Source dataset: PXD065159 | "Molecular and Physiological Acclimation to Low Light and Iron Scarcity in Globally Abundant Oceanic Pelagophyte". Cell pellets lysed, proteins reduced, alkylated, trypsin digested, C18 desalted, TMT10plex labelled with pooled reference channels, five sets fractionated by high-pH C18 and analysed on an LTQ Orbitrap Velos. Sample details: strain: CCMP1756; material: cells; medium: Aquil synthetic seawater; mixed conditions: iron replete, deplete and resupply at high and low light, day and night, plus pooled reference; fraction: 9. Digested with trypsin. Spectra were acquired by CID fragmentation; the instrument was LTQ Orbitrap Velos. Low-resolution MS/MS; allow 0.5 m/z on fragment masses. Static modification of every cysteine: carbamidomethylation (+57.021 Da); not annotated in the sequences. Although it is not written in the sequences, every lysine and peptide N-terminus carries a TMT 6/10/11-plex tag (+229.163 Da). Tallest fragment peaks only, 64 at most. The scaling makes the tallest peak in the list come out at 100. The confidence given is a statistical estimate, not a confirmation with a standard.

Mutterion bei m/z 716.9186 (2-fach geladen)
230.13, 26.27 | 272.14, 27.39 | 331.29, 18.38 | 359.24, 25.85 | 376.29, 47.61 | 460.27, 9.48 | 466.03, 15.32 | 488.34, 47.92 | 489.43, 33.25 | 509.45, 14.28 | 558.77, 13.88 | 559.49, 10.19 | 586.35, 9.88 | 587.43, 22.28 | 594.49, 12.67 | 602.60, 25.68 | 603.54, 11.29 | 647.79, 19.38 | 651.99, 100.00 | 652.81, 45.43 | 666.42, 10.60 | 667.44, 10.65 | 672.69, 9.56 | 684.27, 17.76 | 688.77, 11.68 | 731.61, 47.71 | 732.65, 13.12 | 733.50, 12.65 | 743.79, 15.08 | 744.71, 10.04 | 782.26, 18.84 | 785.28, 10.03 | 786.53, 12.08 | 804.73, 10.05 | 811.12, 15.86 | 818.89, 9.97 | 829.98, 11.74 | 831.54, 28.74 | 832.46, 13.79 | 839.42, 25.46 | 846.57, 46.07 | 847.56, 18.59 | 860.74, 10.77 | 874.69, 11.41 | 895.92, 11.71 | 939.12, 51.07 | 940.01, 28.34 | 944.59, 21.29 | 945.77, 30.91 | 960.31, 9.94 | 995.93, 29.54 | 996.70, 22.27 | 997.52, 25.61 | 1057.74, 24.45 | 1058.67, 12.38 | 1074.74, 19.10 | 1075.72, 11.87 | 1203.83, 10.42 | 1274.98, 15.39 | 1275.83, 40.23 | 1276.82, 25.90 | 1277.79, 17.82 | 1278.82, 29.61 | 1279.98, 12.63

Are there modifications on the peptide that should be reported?
No, none to report.

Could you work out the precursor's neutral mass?
1431.823 Da. Working: subtract the proton mass 1.00728 from the m/z, then multiply by 2.

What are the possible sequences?
EEVDELLK
Confidence: 0.99

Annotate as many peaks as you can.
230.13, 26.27 ? | 272.14, 27.39 ? | 331.29, 18.38 a1 | 359.24, 25.85 b1 | 376.29, 47.61 y1 | 460.27, 9.48 a2 | 466.03, 15.32 ? | 488.34, 47.92 b2 | 489.43, 33.25 ? | 509.45, 14.28 ? | 558.77, 13.88 ? | 559.49, 10.19 a3 | 586.35, 9.88 ? | 587.43, 22.28 b3 | 594.49, 12.67 ? | 602.60, 25.68 y3 | 603.54, 11.29 y3 M+1 | 647.79, 19.38 ? | 651.99, 100.00 ? | 652.81, 45.43 ? | 666.42, 10.60 ? | 667.44, 10.65 ? | 672.69, 9.56 ? | 684.27, 17.76 ? | 688.77, 11.68 ? | 731.61, 47.71 y4 | 732.65, 13.12 y4 M+1 | 733.50, 12.65 ? | 743.79, 15.08 ? | 744.71, 10.04 ? | 782.26, 18.84 ? | 785.28, 10.03 ? | 786.53, 12.08 ? | 804.73, 10.05 ? | 811.12, 15.86 ? | 818.89, 9.97 ? | 829.98, 11.74 ? | 831.54, 28.74 b5 | 832.46, 13.79 b5 M+1 | 839.42, 25.46 ? | 846.57, 46.07 y5 | 847.56, 18.59 y5 M+1 | 860.74, 10.77 ? | 874.69, 11.41 ? | 895.92, 11.71 ? | 939.12, 51.07 ? | 940.01, 28.34 ? | 944.59, 21.29 b6 | 945.77, 30.91 y6 | 960.31, 9.94 ? | 995.93, 29.54 ? | 996.70, 22.27 ? | 997.52, 25.61 ? | 1057.74, 24.45 b7 or y7-NH3 | 1058.67, 12.38 ? | 1074.74, 19.10 y7 | 1075.72, 11.87 y7 M+1 | 1203.83, 10.42 ? | 1274.98, 15.39 ? | 1275.83, 40.23 ? | 1276.82, 25.90 ? | 1277.79, 17.82 ? | 1278.82, 29.61 ? | 1279.98, 12.63 ?

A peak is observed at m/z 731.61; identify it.
m/z 731.61 is identified as y4, representing the last 4 residues (ELLK), charge 1+.

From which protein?
Uncharacterized protein (PECAL_4P20230, A0A8J2X085), residues 320 to 327; it is shared, with other genes numbering 1.

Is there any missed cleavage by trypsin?
Count: 0.

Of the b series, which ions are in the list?
b1, b2, b3, b5 and b6.